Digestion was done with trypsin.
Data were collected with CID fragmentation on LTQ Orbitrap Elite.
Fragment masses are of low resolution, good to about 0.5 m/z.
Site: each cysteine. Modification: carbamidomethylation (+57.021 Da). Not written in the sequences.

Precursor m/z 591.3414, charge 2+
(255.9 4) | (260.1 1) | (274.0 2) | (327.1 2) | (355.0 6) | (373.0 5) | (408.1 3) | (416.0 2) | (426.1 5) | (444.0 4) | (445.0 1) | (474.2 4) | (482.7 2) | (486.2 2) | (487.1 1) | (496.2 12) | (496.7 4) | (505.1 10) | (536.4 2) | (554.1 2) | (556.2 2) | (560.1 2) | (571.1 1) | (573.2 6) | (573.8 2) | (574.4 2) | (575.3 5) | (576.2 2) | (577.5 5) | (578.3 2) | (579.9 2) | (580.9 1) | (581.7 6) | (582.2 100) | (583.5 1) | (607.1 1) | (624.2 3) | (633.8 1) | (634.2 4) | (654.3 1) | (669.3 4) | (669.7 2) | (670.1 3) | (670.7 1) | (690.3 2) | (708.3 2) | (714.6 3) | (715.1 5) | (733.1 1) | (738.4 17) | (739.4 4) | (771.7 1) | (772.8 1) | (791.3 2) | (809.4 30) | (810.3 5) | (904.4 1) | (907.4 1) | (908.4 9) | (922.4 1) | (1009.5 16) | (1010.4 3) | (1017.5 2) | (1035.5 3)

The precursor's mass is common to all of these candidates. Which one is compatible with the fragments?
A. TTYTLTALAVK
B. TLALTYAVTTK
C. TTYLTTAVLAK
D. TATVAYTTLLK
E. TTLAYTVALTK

Pick D, TATVAYTTLLK. Matched b and y fragment ions: 3 for A, 2 for B, 2 for C, 15 for D and 1 for E.

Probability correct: 0.99
Explained peaks:
y4 474.2
y5 +T 575.3
y6 +Y 738.4
y7 +A 809.4
y8 +V 908.4
y9 +T 1009.5
y9^2+ 505.1
b4 373.0
b5 +A 444.0
b10 1035.5
y9-H2O^2+ 496.2
b3-H2O 255.9
b5-H2O 426.1
b7-H2O 690.3
prec-H2O^2+ 582.2
b5 iso1 445.0
y5 iso1 576.2
y6 iso1 739.4
y7 iso1 810.3
y9 iso1 1010.4